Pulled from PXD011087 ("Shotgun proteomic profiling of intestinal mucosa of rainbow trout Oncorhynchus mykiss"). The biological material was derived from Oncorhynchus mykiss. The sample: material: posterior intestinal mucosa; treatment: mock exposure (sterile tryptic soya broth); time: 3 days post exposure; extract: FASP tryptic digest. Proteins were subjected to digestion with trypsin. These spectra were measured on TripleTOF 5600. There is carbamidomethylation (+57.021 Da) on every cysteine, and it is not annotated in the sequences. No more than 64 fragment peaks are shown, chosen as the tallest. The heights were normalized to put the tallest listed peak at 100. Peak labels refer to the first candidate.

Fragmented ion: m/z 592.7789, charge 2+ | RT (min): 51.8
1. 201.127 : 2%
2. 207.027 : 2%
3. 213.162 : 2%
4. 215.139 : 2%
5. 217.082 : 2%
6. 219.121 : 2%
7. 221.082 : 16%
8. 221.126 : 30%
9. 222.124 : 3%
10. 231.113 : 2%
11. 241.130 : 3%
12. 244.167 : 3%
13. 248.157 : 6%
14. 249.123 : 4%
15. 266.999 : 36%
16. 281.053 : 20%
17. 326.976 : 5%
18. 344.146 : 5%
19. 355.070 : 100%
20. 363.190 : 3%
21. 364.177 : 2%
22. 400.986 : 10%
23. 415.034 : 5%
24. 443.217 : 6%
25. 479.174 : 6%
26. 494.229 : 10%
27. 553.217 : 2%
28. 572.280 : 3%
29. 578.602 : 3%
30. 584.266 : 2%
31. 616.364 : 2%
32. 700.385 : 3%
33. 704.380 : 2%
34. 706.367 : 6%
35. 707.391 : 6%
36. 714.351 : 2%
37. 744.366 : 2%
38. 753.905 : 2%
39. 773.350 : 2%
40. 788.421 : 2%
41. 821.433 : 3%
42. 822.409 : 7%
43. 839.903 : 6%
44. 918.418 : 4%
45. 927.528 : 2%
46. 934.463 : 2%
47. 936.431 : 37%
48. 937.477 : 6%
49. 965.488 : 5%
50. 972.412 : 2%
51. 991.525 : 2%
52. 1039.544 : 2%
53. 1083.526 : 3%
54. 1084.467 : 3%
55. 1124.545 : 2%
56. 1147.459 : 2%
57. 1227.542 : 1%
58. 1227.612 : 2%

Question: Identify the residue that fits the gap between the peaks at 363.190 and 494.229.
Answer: The separation is 131.039, consistent with methionine (M) at residue mass 131.040.

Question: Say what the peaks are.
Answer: y2 +TK 248.16, y3 +D 363.19, y4 +M 494.23, y6 +IV 706.37, y8 +DD 936.43, b2 +TF 249.12, b4 +DD 479.17, y8-H2O 918.42, b2-H2O 231.11, a2 221.13, precursor-NH3++ 584.27, int DDI 344.15

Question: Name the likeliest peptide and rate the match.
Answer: TFDDIVMDTK
Match probability: 0.99